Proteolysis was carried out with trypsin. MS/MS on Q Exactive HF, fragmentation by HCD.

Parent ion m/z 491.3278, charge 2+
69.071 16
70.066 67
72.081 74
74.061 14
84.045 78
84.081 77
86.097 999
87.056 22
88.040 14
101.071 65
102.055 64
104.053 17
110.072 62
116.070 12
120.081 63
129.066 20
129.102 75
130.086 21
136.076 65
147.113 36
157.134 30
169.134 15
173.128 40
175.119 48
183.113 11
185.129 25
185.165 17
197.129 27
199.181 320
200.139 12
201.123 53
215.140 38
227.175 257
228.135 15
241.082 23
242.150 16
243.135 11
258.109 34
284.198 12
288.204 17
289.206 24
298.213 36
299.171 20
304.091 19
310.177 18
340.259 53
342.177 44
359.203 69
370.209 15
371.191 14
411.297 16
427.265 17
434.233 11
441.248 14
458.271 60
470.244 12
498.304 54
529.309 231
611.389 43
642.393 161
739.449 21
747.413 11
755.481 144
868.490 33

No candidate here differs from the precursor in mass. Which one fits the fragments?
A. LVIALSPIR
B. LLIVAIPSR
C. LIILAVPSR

Pick C, LIILAVPSR.

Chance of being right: 99%
Peak assignments:
* 70.066 = immonium P
* 72.081 = immonium V
* 86.097 = immonium L/I
* 157.134 = internal-LA-CO
* 169.134 = internal-VP-CO
* 175.119 = y(1)
* 185.129 = internal-LA
* 197.129 = internal-VP
* 199.181 = a(2)
* 227.175 = b(2)
* 284.198 = internal-LAV
* 298.213 = internal-ILA
* 340.259 = b(3)
* 342.177 = y(3)-NH3
* 359.203 = y(3)
* 411.297 = internal-IILA
* 441.248 = y(4)-NH3
* 458.271 = y(4)
* 529.309 = y(5)
* 642.393 = y(6)
* 755.481 = y(7)